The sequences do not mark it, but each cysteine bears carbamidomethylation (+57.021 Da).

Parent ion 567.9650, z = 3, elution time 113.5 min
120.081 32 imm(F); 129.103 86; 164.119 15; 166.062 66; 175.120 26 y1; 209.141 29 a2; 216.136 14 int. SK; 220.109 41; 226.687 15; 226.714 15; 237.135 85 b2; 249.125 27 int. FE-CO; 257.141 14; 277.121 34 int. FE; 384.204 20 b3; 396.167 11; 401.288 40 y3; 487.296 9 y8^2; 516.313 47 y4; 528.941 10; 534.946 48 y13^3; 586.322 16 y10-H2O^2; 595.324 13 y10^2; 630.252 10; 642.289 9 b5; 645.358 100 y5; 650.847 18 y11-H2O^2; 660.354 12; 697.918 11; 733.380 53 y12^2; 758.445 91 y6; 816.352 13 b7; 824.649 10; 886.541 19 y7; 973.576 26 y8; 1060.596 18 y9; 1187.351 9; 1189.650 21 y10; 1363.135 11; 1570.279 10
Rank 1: VHFEESSKLEDLLR (prob. 0.99)
Elemental formula: C75H120N20O25
Calculated mass: 1700.8733 Da
Error: -0.1 ppm
Intensity explained: 70%
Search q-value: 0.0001
Species: Homo sapiens
Neutral mass: 1700.873 Da

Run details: Organism of origin: Homo sapiens. Conditions of this sample: strain: HEK293T; material: nuclear extract; extract: pull-down with biotinylated G4-containing core promoter DNA; treatment: vehicle (DMSO). Digestion enzyme: trypsin. Instrument: Orbitrap Exploris 480 (fragmentation by HCD).